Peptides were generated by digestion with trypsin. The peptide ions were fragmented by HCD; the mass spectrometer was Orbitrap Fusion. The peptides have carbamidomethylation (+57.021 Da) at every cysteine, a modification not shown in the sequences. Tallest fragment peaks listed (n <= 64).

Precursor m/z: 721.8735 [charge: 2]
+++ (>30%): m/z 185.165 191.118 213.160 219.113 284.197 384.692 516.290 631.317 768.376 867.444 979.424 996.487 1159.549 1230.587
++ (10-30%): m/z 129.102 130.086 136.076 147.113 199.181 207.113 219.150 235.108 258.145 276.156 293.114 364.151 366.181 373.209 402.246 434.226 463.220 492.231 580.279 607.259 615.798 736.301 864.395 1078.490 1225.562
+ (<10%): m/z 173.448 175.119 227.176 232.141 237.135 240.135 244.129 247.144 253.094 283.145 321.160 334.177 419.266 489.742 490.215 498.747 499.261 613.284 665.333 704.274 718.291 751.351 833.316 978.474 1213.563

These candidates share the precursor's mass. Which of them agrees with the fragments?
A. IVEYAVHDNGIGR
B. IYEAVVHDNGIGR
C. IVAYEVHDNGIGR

Which one? C, IVAYEVHDNGIGR.

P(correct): 99%
Matched peaks:
- 175.119: y1+
- 232.141: y2+
- 402.246: y4+
- 516.290: y5+
- 631.317: y6+
- 768.376: y7+
- 384.692: y7++
- 867.444: y8+
- 434.226: y8++
- 996.487: y9+
- 498.747: y9++
- 1159.549: y10+
- 580.279: y10++
- 1230.587: y11+
- 615.798: y11++
- 665.333: y12++
- 213.160: b2+
- 284.197: b3+
- 499.261: y5-NH3+
- 751.351: y7-NH3+
- 978.474: y9-H2O+
- 489.742: y9-H2O++
- 1213.563: y11-NH3+
- 185.165: a2+
- 207.113: internal AY-CO
- 235.108: internal AY
- 237.135: internal VH
- 253.094: internal HD
- 293.114: internal YE
- 334.177: internal VAY
- 364.151: internal AYE
- 463.220: internal VAYE
- 136.076: immonium Y
Probably mixed in: FAFVDKEDSEEK [z=2] - y1+ 147.113, b2+ 219.113, y2+ 276.156, b3+ 366.181, y4+ 492.231, y5+ 607.259, y6+ 736.301, y7+ 864.395, y8+ 979.424, y9+ 1078.490, y10+ 1225.562